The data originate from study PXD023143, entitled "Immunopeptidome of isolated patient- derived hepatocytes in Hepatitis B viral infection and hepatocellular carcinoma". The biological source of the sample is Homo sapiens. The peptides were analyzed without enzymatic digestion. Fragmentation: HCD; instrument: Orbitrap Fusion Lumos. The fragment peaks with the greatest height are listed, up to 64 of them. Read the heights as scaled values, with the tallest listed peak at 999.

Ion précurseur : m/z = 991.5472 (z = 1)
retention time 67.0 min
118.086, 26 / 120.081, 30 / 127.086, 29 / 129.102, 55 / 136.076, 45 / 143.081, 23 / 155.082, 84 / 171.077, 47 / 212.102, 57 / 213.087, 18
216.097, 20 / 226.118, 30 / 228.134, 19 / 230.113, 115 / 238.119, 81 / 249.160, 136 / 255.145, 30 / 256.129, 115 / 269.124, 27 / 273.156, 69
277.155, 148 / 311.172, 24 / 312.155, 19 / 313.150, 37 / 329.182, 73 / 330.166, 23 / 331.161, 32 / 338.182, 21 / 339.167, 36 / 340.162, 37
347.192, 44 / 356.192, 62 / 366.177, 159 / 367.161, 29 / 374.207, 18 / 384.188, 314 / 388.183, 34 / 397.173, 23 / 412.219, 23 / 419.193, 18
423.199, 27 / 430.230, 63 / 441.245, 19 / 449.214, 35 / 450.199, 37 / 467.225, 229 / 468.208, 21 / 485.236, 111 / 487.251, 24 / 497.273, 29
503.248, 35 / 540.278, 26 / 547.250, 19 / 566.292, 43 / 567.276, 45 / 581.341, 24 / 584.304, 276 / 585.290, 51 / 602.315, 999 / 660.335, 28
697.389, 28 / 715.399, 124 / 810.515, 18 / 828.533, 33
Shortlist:
  YIIPGTQTV [near certain, 99%]
Formula: C46H74N10O14
Theoretical neutral mass: 990.5386 Da
Matched intensity: 67%
Bond coverage: 4 of 8
Protein: D-amino-acid oxidase (DAO, P14920)
Location: 228-236
Matched peaks:
118.086, 26 <y1> / 120.081, 30 <unknown> / 127.086, 29 <internal PG-CO> / 129.102, 55 <unknown> / 136.076, 45 <imm Y> / 143.081, 23 <unknown> / 155.082, 84 <internal PG> / 171.077, 47 <unknown> / 212.102, 57 <internal TQ-H2O> / 213.087, 18 <unknown>
216.097, 20 <unknown> / 226.118, 30 <unknown> / 228.134, 19 <unknown> / 230.113, 115 <internal TQ> / 238.119, 81 <internal PGT-H2O> / 249.160, 136 <a2> / 255.145, 30 <unknown> / 256.129, 115 <internal PGT> / 269.124, 27 <unknown> / 273.156, 69 <unknown>
277.155, 148 <b2> / 311.172, 24 <unknown> / 312.155, 19 <unknown> / 313.150, 37 <internal TQT-H2O> / 329.182, 73 <y3-H2O> / 330.166, 23 <unknown> / 331.161, 32 <internal TQT> / 338.182, 21 <unknown> / 339.167, 36 <unknown> / 340.162, 37 <unknown>
347.192, 44 <y3> / 356.192, 62 <unknown> / 366.177, 159 <unknown> / 367.161, 29 <unknown> / 374.207, 18 <unknown> / 384.188, 314 <internal PGTQ> / 388.183, 34 <internal GTQT> / 397.173, 23 <unknown> / 412.219, 23 <unknown> / 419.193, 18 <unknown>
423.199, 27 <unknown> / 430.230, 63 <y4-H2O> / 441.245, 19 <unknown> / 449.214, 35 <unknown> / 450.199, 37 <unknown> / 467.225, 229 <unknown> / 468.208, 21 <unknown> / 485.236, 111 <internal PGTQT> / 487.251, 24 <y5-H2O> / 497.273, 29 <unknown>
503.248, 35 <unknown> / 540.278, 26 <unknown> / 547.250, 19 <unknown> / 566.292, 43 <unknown> / 567.276, 45 <unknown> / 581.341, 24 <unknown> / 584.304, 276 <y6-H2O> / 585.290, 51 <y6-NH3> / 602.315, 999 <y6> / 660.335, 28 <unknown>
697.389, 28 <y7-H2O> / 715.399, 124 <y7> / 810.515, 18 <unknown> / 828.533, 33 <unknown>